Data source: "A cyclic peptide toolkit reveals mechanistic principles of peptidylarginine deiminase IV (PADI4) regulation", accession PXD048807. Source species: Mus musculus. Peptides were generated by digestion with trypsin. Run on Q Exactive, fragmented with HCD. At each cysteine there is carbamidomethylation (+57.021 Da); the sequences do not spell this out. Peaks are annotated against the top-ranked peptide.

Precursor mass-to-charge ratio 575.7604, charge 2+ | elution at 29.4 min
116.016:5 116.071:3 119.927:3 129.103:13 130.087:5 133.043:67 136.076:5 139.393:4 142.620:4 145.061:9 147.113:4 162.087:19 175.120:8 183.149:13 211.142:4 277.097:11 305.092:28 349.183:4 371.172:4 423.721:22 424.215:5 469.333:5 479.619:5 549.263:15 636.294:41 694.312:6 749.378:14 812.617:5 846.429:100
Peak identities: 175.120 -> y1 +R, 349.183 -> y3 +SS, 549.263 -> y5 +AE, 636.294 -> y6 +S, 749.378 -> y7 +L, 846.429 -> y8 +P, 423.721 -> y8++, 145.061 -> b2 +SG, 305.092 -> b3 +C, 277.097 -> a3, 183.149 -> PL-CO internal, 211.142 -> PL internal, 371.172 -> CPL internal, 133.043 -> C(cam) immonium
Peptide: SGCPLSAESSR
Confidence: 99%
Next best: nothing close
Modified residues: only the fixed ones
Calculated mass: 1149.5084 Da
Error: -1.9 ppm
Intensity explained: 79%
Bonds covered: 7 of 10
Protein match: Dedicator of cytokinesis protein 6 (Dock6, Q8VDR9)
Precursor neutral mass: 1149.506 Da
Residues the ladder does not order: S1-G2, A7-E8